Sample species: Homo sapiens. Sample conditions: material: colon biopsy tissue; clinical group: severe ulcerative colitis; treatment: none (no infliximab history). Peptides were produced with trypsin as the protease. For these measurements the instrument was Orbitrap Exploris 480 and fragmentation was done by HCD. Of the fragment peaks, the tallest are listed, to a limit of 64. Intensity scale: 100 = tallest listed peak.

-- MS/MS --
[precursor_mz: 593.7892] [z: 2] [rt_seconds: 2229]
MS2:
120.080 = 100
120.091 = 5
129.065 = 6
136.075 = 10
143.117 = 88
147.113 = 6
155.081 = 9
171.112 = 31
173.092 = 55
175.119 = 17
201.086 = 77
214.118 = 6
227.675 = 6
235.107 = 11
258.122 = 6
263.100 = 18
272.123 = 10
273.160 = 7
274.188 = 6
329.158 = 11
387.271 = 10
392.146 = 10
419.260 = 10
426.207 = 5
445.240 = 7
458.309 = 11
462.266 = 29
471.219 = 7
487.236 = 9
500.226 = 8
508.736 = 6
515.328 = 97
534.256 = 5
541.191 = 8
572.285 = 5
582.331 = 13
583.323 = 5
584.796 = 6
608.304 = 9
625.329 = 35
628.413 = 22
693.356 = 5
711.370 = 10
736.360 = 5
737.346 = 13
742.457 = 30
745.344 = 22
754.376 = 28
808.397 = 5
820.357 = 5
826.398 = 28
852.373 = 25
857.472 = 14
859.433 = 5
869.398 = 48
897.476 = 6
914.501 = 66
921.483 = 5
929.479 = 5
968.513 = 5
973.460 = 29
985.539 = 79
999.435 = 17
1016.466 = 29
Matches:
1) GLFDEYGSKK[Carbamyl] | 0.60
2) GLFDEYGSK[Carbamyl]K | 0.30
Peak identities (first sequence): 462.266 -> y4, 625.329 -> y5, 754.376 -> y6, 869.398 -> y7, 1016.466 -> y8, 508.736 -> y8²⁺, 171.112 -> b2, 173.092 -> y1-NH3, 445.240 -> y4-NH3, 608.304 -> y5-NH3, 736.360 -> y6-H2O, 737.346 -> y6-NH3, 852.373 -> y7-NH3, 999.435 -> y8-NH3, 500.226 -> y8-NH3²⁺, 143.117 -> a2, 235.107 -> internal-FD-CO, 263.100 -> internal-FD, 392.146 -> internal-FDE, 120.080 -> imm(F), 136.075 -> imm(Y)